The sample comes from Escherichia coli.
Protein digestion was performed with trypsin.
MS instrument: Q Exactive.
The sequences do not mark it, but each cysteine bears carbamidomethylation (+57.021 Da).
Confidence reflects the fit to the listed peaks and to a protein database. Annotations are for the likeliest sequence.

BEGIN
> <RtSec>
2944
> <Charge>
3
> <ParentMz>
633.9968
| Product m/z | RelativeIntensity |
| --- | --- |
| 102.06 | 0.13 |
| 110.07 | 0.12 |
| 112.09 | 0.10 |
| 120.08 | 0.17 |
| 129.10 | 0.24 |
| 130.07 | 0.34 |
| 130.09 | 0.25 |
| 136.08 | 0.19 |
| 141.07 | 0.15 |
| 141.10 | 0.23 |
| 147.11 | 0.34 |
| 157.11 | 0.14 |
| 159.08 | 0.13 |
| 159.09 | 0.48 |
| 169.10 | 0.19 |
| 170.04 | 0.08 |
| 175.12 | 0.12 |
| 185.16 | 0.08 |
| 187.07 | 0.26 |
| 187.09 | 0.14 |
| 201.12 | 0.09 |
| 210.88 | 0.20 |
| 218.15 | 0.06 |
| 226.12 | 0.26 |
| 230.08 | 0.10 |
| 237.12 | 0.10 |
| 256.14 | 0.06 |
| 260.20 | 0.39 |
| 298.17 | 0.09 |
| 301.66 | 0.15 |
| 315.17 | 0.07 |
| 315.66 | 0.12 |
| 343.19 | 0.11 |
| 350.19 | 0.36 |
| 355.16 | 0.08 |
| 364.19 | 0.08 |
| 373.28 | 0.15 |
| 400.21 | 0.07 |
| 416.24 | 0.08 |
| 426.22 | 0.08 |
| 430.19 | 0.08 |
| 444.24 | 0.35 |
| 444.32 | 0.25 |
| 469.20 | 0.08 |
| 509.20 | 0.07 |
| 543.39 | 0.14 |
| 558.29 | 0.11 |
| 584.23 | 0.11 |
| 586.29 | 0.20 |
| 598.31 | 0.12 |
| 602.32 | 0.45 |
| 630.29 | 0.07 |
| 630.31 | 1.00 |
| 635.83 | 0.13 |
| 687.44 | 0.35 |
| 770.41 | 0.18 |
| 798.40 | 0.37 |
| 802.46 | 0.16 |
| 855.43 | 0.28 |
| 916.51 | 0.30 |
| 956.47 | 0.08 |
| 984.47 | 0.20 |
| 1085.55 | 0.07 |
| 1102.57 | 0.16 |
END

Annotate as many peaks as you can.
147.11 (y1 +K) | 260.20 (y2 +L) | 373.28 (y3 +L) | 444.32 (y4 +A) | 543.39 (y5 +V) | 687.44 (y7 +GS) | 802.46 (y8 +D) | 916.51 (y9 +N) | 1102.57 (y11 +GE) | 635.83 (y13++ +PA) | 343.19 (b2 +RW) | 444.24 (b3 +T) | 630.31 (b4 +W) | 315.66 (b4++) | 364.19 (b5++ +P) | 798.40 (b6 +A) | 855.43 (b7 +G) | 984.47 (b8 +E) | 129.10 (y1-H2O) | 130.09 (y1-NH3) | 1085.55 (y11-NH3) | 426.22 (b3-H2O) | 416.24 (a3) | 602.32 (a4) | 770.41 (a6) | 956.47 (a8) | 141.10 (int. PA-CO) | 159.08 (int. GE-CO) | 169.10 (int. PA) | 187.07 (int. GE) | 226.12 (int. PAG) | 230.08 (int. ND) | 315.17 (int. GSVA) | 355.16 (int. PAGE) | 469.20 (int. PAGEN) | 584.23 (int. PAGEND) | 102.06 (imm(E)) | 112.09 (imm(R-NH3)) | 159.09 (imm(W))

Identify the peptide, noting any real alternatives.
RWTWPAGENDGSVALLK (0.99)

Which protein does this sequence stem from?
Phosphatidylserine decarboxylase proenzyme (psd, P0A8K3), residues 227 to 243.

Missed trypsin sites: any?
Yes; the enzyme missed 1, after R1.

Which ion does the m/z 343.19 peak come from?
m/z 343.19 represents b2, namely the first 2 residues (RW), charge 1+.